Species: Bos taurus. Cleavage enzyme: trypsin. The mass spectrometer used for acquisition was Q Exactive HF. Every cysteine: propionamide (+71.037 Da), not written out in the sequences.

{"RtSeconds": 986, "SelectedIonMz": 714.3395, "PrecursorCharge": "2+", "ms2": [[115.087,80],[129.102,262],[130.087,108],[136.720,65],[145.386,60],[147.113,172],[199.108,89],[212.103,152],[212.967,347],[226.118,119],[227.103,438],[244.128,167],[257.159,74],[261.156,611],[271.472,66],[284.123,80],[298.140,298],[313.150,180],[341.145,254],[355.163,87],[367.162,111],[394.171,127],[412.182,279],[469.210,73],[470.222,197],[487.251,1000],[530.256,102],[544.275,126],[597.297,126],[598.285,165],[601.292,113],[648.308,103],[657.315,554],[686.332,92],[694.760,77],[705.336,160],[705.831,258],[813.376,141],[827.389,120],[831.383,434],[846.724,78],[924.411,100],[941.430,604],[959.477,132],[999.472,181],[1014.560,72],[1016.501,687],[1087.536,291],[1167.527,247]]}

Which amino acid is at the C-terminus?
Lysine, K.

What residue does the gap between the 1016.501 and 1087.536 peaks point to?
Here the gap is 71.035, a match for alanine (A) with its residue mass of 71.037.

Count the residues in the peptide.
14 residues.

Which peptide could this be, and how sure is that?
GGPEAGKSEQPENK, almost certain, 99%

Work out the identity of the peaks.
y4 (487.25), y9 (1016.50), y2 (261.16), b10 (941.43), y12++ (657.32), int. PE (227.10), y7 (831.38), int. PEA (298.14), y10 (1087.54), b5 (412.18), y1-H2O (129.10), precursor-NH3++ (705.83), b4 (341.15), b12 (1167.53), y4-NH3 (470.22), y9-NH3 (999.47), a4 (313.15), y1 (147.11), y2-NH3 (244.13), y5-NH3 (598.29), precursor-H2O++ (705.34), b3 (212.10), b9 (813.38), y8 (959.48), b5-H2O (394.17), y10++ (544.28), b7 (597.30), int. QP (226.12), y1-NH3 (130.09), y12-H2O++ (648.31), b10-NH3 (924.41), int. PE-CO (199.11), int. EQP (355.16), int. GPE (284.12), int. AGK (257.16)

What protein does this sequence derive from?
Heat shock protein beta-1 (HSPB1, Q3T149), residues 188 to 201.

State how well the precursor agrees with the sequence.
The calculated m/z is 714.3417, so the error is -3.1 ppm.

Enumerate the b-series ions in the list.
b3, b4, b5, b7, b9, b10 and b12.